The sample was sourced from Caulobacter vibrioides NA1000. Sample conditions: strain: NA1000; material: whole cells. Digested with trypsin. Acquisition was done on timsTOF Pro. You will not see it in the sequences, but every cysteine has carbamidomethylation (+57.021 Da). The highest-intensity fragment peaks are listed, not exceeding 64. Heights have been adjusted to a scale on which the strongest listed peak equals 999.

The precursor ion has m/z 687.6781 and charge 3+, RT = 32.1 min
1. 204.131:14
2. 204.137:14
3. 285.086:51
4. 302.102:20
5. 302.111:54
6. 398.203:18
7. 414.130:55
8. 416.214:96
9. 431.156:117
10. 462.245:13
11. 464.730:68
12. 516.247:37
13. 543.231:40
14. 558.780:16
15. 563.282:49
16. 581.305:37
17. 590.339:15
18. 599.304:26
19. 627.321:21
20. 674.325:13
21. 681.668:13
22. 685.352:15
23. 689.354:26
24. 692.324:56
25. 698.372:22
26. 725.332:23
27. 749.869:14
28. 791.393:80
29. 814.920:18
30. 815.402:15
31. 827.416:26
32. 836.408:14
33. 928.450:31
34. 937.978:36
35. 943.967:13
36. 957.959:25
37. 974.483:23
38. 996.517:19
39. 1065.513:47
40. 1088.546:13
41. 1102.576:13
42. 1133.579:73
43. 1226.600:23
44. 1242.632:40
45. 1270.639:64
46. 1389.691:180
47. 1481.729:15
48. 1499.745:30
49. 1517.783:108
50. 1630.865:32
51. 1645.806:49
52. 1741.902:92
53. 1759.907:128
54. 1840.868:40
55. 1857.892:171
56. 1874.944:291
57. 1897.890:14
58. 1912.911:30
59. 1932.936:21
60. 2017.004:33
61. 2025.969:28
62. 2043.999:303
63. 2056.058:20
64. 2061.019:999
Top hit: WDEIKPQVHHVEFPDGK, 0.99
Modified residues: none
Precursor error: +0.4 ppm
Intensity explained: 76%
Cleavages seen: 13 of 16
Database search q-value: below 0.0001
Protein: Adenosylhomocysteinase (ahcY, Q9ABH0)
Location: 349-365
Annotated peaks:
m/z 204.137: y2 +GK
m/z 416.214: y4 +PD
m/z 563.282: y5 +F
m/z 692.324: y6 +E
m/z 791.393: y7 +V
m/z 928.450: y8 +H
m/z 464.730: y8^2+
m/z 1065.513: y9 +H
m/z 1389.691: y12 +PQV
m/z 1517.783: y13 +K
m/z 1630.865: y14 +I
m/z 1759.907: y15 +E
m/z 1874.944: y16 +D
m/z 937.978: y16^2+
m/z 302.111: b2 +WD
m/z 431.156: b3 +E
m/z 996.517: b8
m/z 1133.579: b9 +H
m/z 1270.639: b10 +H
m/z 685.352: b11^2+ +V
m/z 749.869: b12^2+ +E
m/z 1645.806: b13 +F
m/z 1857.892: b15 +PD
m/z 957.959: b16^2+ +G
m/z 398.203: y4-H2O
m/z 1741.902: y15-H2O
m/z 558.780: b9-NH3^2+
m/z 1481.729: b12-NH3
m/z 1840.868: b15-NH3
m/z 1897.890: b16-NH3
m/z 1242.632: a10
m/z 681.668: p-H2O^3+
m/z 2061.019: p
m/z 462.245: internal PQVH
m/z 599.304: internal PQVHH
m/z 698.372: internal PQVHHV